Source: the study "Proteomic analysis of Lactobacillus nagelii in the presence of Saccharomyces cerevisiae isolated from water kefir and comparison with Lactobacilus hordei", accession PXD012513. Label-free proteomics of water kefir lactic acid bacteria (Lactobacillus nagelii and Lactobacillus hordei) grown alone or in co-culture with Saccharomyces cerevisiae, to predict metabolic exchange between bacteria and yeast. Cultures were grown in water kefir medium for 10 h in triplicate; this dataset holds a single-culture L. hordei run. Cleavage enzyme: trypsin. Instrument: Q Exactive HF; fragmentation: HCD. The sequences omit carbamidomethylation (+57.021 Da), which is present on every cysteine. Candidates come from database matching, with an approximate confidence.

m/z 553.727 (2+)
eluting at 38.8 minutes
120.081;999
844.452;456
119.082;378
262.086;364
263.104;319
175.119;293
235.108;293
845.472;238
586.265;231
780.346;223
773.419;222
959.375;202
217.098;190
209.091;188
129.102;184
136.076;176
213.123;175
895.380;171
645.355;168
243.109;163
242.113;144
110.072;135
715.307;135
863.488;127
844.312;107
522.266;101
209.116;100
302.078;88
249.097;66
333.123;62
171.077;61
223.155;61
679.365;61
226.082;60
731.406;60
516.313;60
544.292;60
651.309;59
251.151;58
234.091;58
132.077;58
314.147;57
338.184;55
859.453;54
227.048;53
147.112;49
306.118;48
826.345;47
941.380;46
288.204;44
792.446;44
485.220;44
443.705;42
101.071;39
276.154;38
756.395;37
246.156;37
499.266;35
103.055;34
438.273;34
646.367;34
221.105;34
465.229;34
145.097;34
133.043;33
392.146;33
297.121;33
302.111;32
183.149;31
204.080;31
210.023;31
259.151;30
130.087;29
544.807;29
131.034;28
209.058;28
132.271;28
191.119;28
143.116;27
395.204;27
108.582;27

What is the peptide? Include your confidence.
FDEETM(ox)YR (almost certain, 99%)

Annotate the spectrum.
175.119 (y1), 338.184 (y2), 485.220 (y3), 586.265 (y4), 715.307 (y5), 959.375 (y7), 263.104 (b2), 392.146 (b3), 522.266 (y4-CH4SO), 651.309 (y5-CH4SO), 826.345 (y6-H2O), 895.380 (y7-CH4SO), 941.380 (y7-H2O), 235.108 (a2), 120.081 (imm. F), 136.076 (imm. Y)